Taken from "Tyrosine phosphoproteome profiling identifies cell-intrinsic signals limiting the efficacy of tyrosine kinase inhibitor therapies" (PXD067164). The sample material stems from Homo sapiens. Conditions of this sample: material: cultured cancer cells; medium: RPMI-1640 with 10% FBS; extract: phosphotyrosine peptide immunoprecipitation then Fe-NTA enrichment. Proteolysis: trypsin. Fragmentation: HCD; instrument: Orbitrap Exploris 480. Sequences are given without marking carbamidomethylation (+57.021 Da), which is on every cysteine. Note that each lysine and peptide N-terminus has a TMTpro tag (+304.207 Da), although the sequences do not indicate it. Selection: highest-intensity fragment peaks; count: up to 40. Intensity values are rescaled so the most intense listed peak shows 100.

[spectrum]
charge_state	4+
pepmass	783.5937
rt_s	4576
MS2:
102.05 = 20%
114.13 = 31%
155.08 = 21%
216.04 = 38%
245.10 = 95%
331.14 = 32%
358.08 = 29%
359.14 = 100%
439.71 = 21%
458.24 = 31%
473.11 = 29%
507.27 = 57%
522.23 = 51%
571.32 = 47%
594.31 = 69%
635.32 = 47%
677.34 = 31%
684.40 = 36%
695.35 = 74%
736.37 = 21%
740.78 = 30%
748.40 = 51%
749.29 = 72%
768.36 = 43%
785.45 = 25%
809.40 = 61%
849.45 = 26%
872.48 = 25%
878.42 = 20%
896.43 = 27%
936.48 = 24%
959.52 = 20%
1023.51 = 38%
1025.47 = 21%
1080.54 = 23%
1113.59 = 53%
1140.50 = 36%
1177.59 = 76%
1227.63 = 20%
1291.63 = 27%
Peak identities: E immonium = 102.05, PG internal = 155.08, Y(ph) immonium = 216.04, PM(+15.99) internal = 245.10, NY(+79.97) internal = 358.08, PM(+15.99)N internal = 359.14, y4-CH4SO = 458.24, DNY(+79.97) internal = 473.11, b2 = 507.27, y4 = 522.23, y5-CH4SO = 571.32, b3 = 594.31, y5 = 635.32, b4-H2O = 677.34, y6-CH4SO = 684.40, b4 = 695.35, y14-CH4SO^2 = 736.37, y6 = 748.40, y14^2 = 768.36, y7-CH4SO = 785.45, b5 = 809.40, y7 = 849.45, y8-CH4SO = 872.48, b6-H2O = 878.42, b6 = 896.43, y8 = 936.48, y9-CH4SO = 959.52, y9 = 1023.51, b7 = 1025.47, y10 = 1080.54, y11-CH4SO = 1113.59, b8 = 1140.50, y11 = 1177.59, y12-CH4SO = 1227.63, y12 = 1291.63
Candidates, best first:
1. SDSTNSEDNY(+79.97)VPM(+15.99)NPGSSTLLAM(+15.99)ER, probability 99%
Modified residues: phosphorylation on Y10, oxidation on M13 and oxidation on M23; Monoisotopic mass: 3130.3433 Da; Intensity explained: 88%; Protein: GRB2-associated-binding protein 2 (GAB2, Q9UQC2); Protein's organism: Homo sapiens